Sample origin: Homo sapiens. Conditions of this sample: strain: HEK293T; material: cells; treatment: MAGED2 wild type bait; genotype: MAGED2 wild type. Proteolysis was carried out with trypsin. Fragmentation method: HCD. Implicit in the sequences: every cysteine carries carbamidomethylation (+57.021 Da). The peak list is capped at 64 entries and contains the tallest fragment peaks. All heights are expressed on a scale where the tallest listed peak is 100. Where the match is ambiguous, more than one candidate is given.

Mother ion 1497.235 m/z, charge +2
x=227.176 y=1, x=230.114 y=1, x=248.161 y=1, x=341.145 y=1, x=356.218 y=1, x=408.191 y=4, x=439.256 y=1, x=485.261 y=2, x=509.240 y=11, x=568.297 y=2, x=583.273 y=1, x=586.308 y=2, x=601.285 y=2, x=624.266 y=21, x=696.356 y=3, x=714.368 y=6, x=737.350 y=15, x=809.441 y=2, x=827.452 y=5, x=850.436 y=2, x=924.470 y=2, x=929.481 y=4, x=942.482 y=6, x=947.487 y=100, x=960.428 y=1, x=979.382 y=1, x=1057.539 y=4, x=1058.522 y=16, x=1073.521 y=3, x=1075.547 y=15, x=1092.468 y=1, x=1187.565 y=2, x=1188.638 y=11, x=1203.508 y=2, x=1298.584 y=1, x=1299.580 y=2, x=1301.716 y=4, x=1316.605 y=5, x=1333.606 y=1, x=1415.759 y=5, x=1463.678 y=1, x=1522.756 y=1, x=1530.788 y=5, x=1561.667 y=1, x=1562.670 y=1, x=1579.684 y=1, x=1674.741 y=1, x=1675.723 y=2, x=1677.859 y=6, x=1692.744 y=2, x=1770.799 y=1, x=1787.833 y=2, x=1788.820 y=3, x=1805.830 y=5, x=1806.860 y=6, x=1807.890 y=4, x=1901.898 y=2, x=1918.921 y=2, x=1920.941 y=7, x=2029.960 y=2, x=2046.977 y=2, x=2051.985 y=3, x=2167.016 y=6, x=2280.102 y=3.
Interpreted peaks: 248.16 = y2+, 408.19 = y3+, 509.24 = y4+, 624.27 = y5+, 737.35 = y6+, 850.44 = y7+, 947.49 = y8+, 1075.55 = y9+, 1188.64 = y10+, 1301.72 = y11+, 1415.76 = y12+, 1530.79 = y13+, 1677.86 = y14+, 1920.94 = y16+, 2051.99 = y17+, 2167.02 = y18+, 2280.10 = y19+, 227.18 = b2+, 356.22 = b3+, 485.26 = b4+, 586.31 = b5+, 714.37 = b6+, 827.45 = b7+, 942.48 = b8+, 1073.52 = b9+, 1187.57 = b10+, 1316.61 = b11+, 1463.68 = b12+, 1692.74 = b14+, 1805.83 = b15+, 1918.92 = b16+, 2046.98 = b17+, 929.48 = y8-H2O+, 1057.54 = y9-H2O+, 1058.52 = y9-NH3+, 568.30 = b5-H2O+, 696.36 = b6-H2O+, 809.44 = b7-H2O+, 924.47 = b8-H2O+, 1298.58 = b11-H2O+, 1299.58 = b11-NH3+, 1561.67 = b13-NH3+, 1674.74 = b14-H2O+, 1675.72 = b14-NH3+, 1787.83 = b15-H2O+, 1901.90 = b16-NH3+, 2029.96 = b17-NH3+, 230.11 = TQ internal, 439.26 = PIID internal, 1562.67 = b13-NH3+ 13C
Sequences that fit:
  LLEETQLDMNEFDNLLQPIIDTCTK	confident, 99%
Intensity explained: 92%
Backbone bonds with an ion: 22 of 24
Neutral mass: 2992.455 Da
Residues whose order the peaks leave open: T24-K25